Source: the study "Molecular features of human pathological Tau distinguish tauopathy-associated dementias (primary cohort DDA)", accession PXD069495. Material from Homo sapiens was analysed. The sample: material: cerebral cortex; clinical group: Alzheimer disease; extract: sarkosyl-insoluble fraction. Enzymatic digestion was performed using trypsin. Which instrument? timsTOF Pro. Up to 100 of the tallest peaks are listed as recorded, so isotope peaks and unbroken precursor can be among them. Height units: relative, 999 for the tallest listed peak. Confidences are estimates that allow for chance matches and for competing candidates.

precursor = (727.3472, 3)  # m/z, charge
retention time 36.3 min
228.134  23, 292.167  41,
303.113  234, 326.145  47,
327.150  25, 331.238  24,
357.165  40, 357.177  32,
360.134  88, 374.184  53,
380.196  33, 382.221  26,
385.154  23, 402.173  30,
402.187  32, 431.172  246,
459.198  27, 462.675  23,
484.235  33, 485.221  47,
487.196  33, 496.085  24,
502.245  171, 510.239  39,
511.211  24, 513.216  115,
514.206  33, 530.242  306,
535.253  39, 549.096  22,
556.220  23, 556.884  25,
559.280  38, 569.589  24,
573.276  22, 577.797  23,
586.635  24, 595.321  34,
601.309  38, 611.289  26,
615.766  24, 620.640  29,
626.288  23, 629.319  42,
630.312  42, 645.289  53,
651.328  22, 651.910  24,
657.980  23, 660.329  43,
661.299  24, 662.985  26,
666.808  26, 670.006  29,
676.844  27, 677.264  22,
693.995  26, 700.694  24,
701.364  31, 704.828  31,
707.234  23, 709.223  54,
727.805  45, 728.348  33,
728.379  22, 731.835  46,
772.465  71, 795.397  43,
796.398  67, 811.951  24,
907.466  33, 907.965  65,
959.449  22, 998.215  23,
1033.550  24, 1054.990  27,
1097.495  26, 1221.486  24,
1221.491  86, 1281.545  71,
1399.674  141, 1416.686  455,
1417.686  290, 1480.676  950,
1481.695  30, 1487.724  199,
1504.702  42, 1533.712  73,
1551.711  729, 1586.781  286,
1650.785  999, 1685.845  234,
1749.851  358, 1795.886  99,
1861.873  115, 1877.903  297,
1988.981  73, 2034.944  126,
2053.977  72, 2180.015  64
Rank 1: AGC(pam)QVVAPSDM(ox)M(ox)DGRVEAIK
Probability: 90%
Calculated mass: 2179.0072 Da
Bonds covered: 8 of 19
Source protein: Delta-aminolevulinic acid dehydratase (ALAD, P13716)
Taxon: Homo sapiens
Stretches of unproven order: G2-C3, P8-D13, G14-E17, A18-K20
Ions assigned:
- 228.134: int(QV)
- 303.113: b3
- 331.238: y3
- 360.134: int(GC(pam)Q)
- 431.172: b4
- 502.245: a5
- 513.216: b5-NH3
- 530.242: b5
- 601.309: a6
- 611.289: b6-H2O
- 629.319: b6
- 731.835: y13-H2O++
- 772.465: y7
- 1054.990: y19++
- 1416.686: y13-CH4SO
- 1417.686: y13-CH4SO M+1
- 1480.676: y13
- 1487.724: y14-CH4SO
- 1533.712: y14-H2O
- 1551.711: y14
- 1586.781: y15-CH4SO
- 1650.785: y15
- 1685.845: y16-CH4SO
- 1749.851: y16
- 1877.903: y17
- 2034.944: y18-NH3
- 2180.015: prec